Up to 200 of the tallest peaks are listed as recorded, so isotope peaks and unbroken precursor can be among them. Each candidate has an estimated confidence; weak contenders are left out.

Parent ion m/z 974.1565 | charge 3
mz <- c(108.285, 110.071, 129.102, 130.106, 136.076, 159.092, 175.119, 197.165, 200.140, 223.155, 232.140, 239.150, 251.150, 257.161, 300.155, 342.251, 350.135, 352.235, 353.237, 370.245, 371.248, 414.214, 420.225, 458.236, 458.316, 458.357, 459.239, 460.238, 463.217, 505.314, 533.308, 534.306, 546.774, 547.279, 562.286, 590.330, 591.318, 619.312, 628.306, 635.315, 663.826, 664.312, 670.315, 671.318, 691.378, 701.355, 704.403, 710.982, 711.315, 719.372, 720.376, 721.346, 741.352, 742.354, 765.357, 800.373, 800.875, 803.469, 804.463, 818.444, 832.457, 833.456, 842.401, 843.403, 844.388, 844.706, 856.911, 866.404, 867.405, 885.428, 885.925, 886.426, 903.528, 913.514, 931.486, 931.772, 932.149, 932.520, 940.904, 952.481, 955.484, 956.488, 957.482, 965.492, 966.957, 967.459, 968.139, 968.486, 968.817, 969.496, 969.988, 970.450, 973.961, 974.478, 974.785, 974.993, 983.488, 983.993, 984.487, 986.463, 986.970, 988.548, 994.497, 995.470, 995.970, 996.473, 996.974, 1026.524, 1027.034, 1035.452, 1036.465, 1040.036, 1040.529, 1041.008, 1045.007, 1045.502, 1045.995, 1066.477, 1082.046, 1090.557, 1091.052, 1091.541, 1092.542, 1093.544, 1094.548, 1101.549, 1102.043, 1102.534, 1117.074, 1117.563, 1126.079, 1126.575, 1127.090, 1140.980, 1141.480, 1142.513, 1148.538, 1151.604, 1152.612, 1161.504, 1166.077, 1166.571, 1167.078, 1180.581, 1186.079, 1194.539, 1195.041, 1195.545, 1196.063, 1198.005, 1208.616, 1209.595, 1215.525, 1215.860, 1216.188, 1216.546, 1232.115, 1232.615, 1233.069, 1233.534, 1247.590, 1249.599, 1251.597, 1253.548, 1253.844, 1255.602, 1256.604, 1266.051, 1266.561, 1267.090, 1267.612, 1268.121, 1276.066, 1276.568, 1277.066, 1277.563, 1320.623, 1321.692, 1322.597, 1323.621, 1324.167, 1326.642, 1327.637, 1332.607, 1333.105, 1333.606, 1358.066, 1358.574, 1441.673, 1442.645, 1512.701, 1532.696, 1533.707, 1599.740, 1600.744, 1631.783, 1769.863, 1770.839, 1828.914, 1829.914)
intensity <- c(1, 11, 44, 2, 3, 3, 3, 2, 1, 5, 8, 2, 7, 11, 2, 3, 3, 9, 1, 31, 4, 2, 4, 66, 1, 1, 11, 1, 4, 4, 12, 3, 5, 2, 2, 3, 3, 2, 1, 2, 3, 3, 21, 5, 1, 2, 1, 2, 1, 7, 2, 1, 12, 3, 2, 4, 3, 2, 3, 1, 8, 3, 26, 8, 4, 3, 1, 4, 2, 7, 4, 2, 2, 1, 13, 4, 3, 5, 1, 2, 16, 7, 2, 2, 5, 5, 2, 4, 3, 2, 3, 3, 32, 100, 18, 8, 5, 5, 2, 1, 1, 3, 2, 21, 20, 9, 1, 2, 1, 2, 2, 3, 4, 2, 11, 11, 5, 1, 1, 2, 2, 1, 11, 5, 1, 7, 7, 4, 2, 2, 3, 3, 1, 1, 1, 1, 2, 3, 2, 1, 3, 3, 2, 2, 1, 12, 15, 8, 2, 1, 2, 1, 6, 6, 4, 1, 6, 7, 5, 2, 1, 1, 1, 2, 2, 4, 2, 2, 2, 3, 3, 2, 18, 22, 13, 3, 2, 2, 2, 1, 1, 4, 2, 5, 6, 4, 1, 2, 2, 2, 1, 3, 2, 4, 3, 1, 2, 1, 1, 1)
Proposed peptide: GAKIYGELVGYGISADAYHLTAPDPEGR - very high, 99%
Formula: C131H198N34O42
Monoisotopic mass: 2919.4403 Da
Backbone bonds with an ion: 23 of 27
Organism: Akkermansia muciniphila
Precursor neutral mass: 2919.448 Da
Residues the ladder does not order: G1-K3, P23-D24, P25-E26
Labelled peaks: 175.119 = y1+ | 232.140 = y2+ | 458.236 = y4+ | 670.315 = y6+ | 741.352 = y7+ | 842.401 = y8+ | 955.484 = y9+ | 1092.542 = y10+ | 546.774 = y10++ | 1255.602 = y11+ | 628.306 = y11++ | 1326.642 = y12+ | 663.826 = y12++ | 1441.673 = y13+ | 1512.701 = y14+ | 1599.740 = y15+ | 800.373 = y15++ | 856.911 = y16++ | 885.428 = y17++ | 966.957 = y18++ | 995.470 = y19++ | 1045.007 = y20++ | 1101.549 = y21++ | 1166.077 = y22++ | 257.161 = b3+ | 370.245 = b4+ | 533.308 = b5+ | 590.330 = b6+ | 719.372 = b7+ | 832.457 = b8+ | 988.548 = b10+ | 1151.604 = b11+ | 1828.914 = b18+ | 983.488 = b19++ | 1040.036 = b20++ | 1090.557 = b21++ | 1126.079 = b22++ | 1232.115 = b24++ | 986.463 = y19-H2O++ | 239.150 = b3-H2O+ | 352.235 = b4-H2O+ | 701.355 = b7-H2O+ | 913.514 = b9-H2O+ | 1082.046 = b21-NH3++ | 1117.074 = b22-H2O++ | 342.251 = a4+ | 505.314 = a5+ | 691.378 = a7+ | 804.463 = a8+ | 968.486 = precursor-NH3+++ | 200.140 = AK internal | 223.155 = HL-CO internal | 251.150 = HL internal | 300.155 = GEL internal | 350.135 = YGE internal | 414.214 = YHL internal | 463.217 = IYGE internal | 110.071 = H immonium | 136.076 = Y immonium | 353.237 = b4-H2O+ 13C | 371.248 = b4+ 13C | 459.239 = y4+ 13C | 460.238 = y4+ 13C2 | 547.279 = y10++ 13C | 671.318 = y6+ 13C | 720.376 = b7+ 13C | 742.354 = y7+ 13C | 800.875 = y15++ 13C | 833.456 = b8+ 13C | 843.403 = y8+ 13C | 885.925 = y17++ 13C | 886.426 = y17++ 13C2 | 956.488 = y9+ 13C | 967.459 = y18++ 13C | 968.817 = precursor-NH3+++ 13C | 983.993 = b19++ 13C | 984.487 = b19++ 13C2 | 986.970 = y19-H2O++ 13C | 995.970 = y19++ 13C | 996.473 = y19++ 13C2 | 996.974 = y19++ 13C3 | 1040.529 = b20++ 13C | 1045.502 = y20++ 13C | 1045.995 = y20++ 13C2 | 1091.052 = b21++ 13C | 1093.544 = y10+ 13C | 1094.548 = y10+ 13C2 | 1102.043 = y21++ 13C | 1126.575 = b22++ 13C | 1152.612 = b11+ 13C | 1166.571 = y22++ 13C | 1167.078 = y22++ 13C2 | 1232.615 = b24++ 13C | 1256.604 = y11+ 13C | 1327.637 = y12+ 13C | 1600.744 = y15+ 13C | 1829.914 = b18+ 13C

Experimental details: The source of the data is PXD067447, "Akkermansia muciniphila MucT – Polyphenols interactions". Taxonomy: Akkermansia muciniphila ATCC BAA-835. Experimental condition: strain: MucT (ATCC BAA-835); material: cells; medium: basal medium; treatment: vehicle control; time: 21 h. The enzyme used for digestion was trypsin. Run on Orbitrap Exploris 480, fragmented with HCD.